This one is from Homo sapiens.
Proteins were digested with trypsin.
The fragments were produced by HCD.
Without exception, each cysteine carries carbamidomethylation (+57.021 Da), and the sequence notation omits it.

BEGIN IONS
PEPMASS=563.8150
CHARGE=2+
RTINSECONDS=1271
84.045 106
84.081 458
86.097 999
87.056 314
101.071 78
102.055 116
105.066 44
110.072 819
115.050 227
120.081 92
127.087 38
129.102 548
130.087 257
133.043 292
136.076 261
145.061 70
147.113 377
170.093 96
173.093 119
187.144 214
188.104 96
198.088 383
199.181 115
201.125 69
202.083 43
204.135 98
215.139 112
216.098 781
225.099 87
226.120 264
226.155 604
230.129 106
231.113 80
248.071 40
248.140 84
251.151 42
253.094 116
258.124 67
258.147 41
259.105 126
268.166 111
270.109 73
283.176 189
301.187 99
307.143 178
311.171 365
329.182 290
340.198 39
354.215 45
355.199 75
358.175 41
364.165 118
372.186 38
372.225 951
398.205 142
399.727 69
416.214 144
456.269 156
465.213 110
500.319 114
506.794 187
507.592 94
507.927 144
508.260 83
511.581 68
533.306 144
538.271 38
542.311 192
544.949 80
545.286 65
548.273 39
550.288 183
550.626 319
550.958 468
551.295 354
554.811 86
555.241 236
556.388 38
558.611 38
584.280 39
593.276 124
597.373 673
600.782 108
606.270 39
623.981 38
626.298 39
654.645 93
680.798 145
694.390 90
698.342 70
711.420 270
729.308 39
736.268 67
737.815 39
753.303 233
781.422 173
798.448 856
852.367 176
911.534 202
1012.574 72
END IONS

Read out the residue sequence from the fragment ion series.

Precursor (2+) at m/z 563.8150: neutral mass 1125.615 Da.

Series: y; read from: C-terminus; start: water plus a proton (19.018):
y1 147.113: +128.095 = K
y3 372.225: +225.112 = possibly P + Q
y4 500.319: +128.094 = K
y5 597.373: +97.054 = P
y6 711.420: +114.047 = N
y7 798.448: +87.028 = S
y8 911.534: +113.086 = L/I
y9 1012.574: +101.040 = T
MH+ - last y ion: 114.05 = maybe N, or G + G

Take a proton (1.007) as the start and read the b series from the N-terminus:
b? 115.050: +114.043 = maybe N, or G + G
b? 216.098: +101.048 = T
b? 329.182: +113.084 = L/I
b? 416.214: +87.032 = S

Sequence with mass gaps: (114.043 Da)TLSNPK(225.112 Da)K. L = Leu or Ile.

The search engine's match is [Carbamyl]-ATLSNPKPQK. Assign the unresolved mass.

- [Carbamyl]-A: calculated 114.043, observed 114.043
- PQ: calculated 225.111, observed 225.112
Peptide mass: 1125.614 Da (calculated).

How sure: very high, 99%
Explained peaks: 147.11 (y1) | 372.23 (y3) | 500.32 (y4) | 597.37 (y5) | 711.42 (y6) | 798.45 (y7) | 399.73 (y7++) | 911.53 (y8) | 456.27 (y8++) | 1012.57 (y9) | 506.79 (y9++) | 115.05 (b1) | 216.10 (b2) | 329.18 (b3) | 416.21 (b4) | 129.10 (y1-H2O) | 130.09 (y1-NH3) | 258.15 (y2-NH3) | 354.22 (y3-H2O) | 355.20 (y3-NH3) | 694.39 (y6-NH3) | 781.42 (y7-NH3) | 198.09 (b2-H2O) | 311.17 (b3-H2O) | 398.21 (b4-H2O) | 87.06 (a1) | 188.10 (a2) | 301.19 (a3) | 554.81 (precursor-H2O++) | 187.14 (TL-CO internal) | 201.13 (LS internal) | 202.08 (SN internal) | 215.14 (TL internal) | 226.12 (PQ internal) | 226.16 (PK internal) | 340.20 (NPK internal) | 84.05 (immonium Q-NH3) | 84.08 (immonium K-NH3) | 86.10 (immonium L/I) | 101.07 (immonium Q)